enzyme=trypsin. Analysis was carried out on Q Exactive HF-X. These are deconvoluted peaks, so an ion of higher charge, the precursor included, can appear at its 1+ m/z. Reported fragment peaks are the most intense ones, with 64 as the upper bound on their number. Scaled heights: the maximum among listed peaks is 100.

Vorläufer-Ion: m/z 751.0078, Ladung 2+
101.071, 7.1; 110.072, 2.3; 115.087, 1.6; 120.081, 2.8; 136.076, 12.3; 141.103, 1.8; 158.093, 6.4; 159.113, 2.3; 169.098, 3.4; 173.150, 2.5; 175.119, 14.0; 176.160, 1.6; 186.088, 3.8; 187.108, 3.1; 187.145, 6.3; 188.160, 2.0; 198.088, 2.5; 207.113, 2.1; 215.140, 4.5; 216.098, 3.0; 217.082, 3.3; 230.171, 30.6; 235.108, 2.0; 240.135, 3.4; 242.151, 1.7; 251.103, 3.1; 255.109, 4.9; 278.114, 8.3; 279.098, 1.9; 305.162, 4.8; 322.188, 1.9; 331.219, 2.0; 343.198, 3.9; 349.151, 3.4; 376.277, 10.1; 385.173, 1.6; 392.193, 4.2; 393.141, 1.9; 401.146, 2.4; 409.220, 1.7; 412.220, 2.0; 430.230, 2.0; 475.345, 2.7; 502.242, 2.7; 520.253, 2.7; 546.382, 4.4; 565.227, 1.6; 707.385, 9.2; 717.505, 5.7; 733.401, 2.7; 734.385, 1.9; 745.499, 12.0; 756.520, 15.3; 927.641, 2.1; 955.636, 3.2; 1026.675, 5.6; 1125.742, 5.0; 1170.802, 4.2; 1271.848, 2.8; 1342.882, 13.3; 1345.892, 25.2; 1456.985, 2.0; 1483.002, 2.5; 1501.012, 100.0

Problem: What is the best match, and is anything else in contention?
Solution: (tmt)-TGK(tmt)PIAVK(tmt)
How sure: 98%

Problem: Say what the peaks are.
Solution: 230.171 = whole tag; 331.219 = b1; 376.277 = y1; 475.345 = y2; 546.382 = y3; 717.505 = a3; 745.499 = b3; 756.520 = y5; 927.641 = a5; 955.636 = b5; 1026.675 = b6; 1125.742 = b7; 1170.802 = y7; 1501.012 = precursor